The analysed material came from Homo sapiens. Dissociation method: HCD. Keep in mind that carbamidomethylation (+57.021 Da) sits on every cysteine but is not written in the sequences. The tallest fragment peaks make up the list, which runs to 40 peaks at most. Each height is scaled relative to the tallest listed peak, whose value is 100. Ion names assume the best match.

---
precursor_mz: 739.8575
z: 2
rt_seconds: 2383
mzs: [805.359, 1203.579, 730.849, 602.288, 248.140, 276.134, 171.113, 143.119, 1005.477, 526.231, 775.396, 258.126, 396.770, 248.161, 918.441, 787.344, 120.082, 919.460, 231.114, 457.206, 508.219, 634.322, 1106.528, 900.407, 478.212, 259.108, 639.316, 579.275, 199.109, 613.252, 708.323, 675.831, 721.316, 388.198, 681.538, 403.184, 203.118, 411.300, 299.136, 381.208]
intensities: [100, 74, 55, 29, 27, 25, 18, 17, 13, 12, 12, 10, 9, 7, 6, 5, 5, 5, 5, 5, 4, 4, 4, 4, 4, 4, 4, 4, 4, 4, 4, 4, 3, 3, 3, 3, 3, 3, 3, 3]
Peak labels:
- y2 +TK, 248.161
- y4 +DD, 478.212
- y7 +PTE, 805.359
- y7++, 403.184
- y8 +L, 918.441
- y9 +S, 1005.477
- y10 +T, 1106.528
- y11 +P, 1203.579
- y11++, 602.288
- y12++ +F, 675.831
- b2 +QF, 276.134
- y7-H2O, 787.344
- b2-H2O, 258.126
- b2-NH3, 259.108
- b4-NH3, 457.206
- a2, 248.140
- p-H2O++, 730.849
- internal PT-CO, 171.113
- internal PT, 199.109
- imm. F, 120.082
Rank 1: QFPTSLPTEDDTK
Confidence: high, 99%
Modified residues: none | Intensity explained: 79% | From protein: Plexin domain-containing protein 2 (PLXDC2, Q6UX71) | Organism: Homo sapiens | Order not fixed by the main ion series: P7-E9, T12-K13